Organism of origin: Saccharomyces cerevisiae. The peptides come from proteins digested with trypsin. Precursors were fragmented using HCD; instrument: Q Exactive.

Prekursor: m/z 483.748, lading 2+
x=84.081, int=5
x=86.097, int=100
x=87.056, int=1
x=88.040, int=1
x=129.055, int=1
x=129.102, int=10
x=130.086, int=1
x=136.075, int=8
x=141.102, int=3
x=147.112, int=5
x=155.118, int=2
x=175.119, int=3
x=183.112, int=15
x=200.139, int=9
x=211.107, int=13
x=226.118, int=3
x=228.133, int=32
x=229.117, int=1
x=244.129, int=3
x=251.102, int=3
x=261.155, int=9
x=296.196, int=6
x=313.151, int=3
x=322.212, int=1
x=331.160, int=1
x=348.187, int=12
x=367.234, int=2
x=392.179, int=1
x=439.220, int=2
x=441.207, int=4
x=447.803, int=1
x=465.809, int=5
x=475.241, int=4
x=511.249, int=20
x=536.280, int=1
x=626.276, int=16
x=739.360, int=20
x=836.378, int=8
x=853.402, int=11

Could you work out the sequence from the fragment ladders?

The neutral mass is 965.481 Da for the 2+ precursor at m/z 483.748.

The y ions, taken from the C-terminus, build up from water plus a proton (19.018):
y1 147.112: +128.094 = K
y2 261.155: +114.043 = N
y3 348.187: +87.032 = S
y4 511.249: +163.062 = Y
y5 626.276: +115.027 = D
y6 739.360: +113.084 = L/I
y7 853.402: +114.042 = N
Step from the final y ion to the whole peptide (MH+): 113.09 = L/I

The matched sequence, LNLDYSNK, has a theoretical mass of 965.482 Da. Caveat: nothing in these steps tells L from I.

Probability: 0.99
Peak labels: 84.081 [imm K-NH3], 86.097 [imm L/I], 87.056 [imm N], 88.040 [imm D], 129.102 [y1-H2O], 130.086 [y1-NH3], 136.075 [imm Y], 147.112 [y1], 200.139 [a2], 211.107 [b2-NH3], 228.133 [b2], 229.117 [int(LD)], 244.129 [y2-NH3], 251.102 [int(YS)], 261.155 [y2], 331.160 [y3-NH3], 348.187 [y3], 392.179 [int(LDY)], 439.220 [b4-NH3], 511.249 [y4], 626.276 [y5], 739.360 [y6], 836.378 [y7-NH3], 853.402 [y7]